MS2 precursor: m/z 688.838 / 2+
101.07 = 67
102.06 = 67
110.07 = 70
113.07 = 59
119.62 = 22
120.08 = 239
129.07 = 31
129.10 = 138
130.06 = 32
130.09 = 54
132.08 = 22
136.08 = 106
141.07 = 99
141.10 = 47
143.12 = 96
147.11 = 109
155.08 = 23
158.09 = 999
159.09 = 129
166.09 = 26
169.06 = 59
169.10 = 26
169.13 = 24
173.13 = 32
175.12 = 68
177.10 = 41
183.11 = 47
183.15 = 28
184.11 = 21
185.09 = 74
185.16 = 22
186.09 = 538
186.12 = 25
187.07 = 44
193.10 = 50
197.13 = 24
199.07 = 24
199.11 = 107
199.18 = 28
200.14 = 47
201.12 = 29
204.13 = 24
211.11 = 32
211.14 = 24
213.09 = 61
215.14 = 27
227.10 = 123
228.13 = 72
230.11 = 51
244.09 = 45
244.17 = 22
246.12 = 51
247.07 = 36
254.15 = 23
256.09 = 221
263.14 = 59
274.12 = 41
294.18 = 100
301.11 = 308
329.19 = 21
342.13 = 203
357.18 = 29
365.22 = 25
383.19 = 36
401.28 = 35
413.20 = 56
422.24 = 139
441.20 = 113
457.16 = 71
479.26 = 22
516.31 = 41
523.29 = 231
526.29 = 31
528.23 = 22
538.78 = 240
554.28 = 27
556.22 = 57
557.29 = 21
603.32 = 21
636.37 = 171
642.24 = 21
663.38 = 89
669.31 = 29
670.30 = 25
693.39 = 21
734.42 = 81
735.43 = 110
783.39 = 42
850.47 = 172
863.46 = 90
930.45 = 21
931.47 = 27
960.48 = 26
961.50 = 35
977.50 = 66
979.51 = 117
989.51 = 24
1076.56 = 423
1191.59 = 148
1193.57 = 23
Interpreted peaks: 147.11 (y1) | 294.18 (y2) | 365.22 (y3) | 422.24 (y4) | 523.29 (y5) | 636.37 (y6) | 735.43 (y7) | 850.47 (y8) | 979.51 (y9) | 1076.56 (y10) | 538.78 (y10++) | 1191.59 (y11) | 186.09 (b2) | 301.11 (b3) | 642.24 (b6) | 129.10 (y1-H2O) | 130.09 (y1-NH3) | 961.50 (y9-H2O) | 158.09 (a2) | 101.07 (GA-CO internal) | 129.07 (GA internal) | 185.09 (DP-CO internal) | 187.07 (AD internal) | 197.13 (IT-H2O internal) | 199.11 (PE-CO internal) | 213.09 (DP internal) | 215.14 (IT internal) | 227.10 (PE internal) | 230.11 (TGA internal) | 342.13 (DPE internal) | 441.20 (PEDV internal) | 457.16 (DPED internal) | 554.28 (PEDVI internal) | 102.06 (imm. E) | 120.08 (imm. F)
Peptide call: [Carbamidomethyl]-GADPEDVITGAFK, probability 70%
Measured neutral mass: 1375.661 Da

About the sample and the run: Experimental condition: genotype: wild type; material: liver. Proteolysis: trypsin. The experiment used HCD for fragmentation.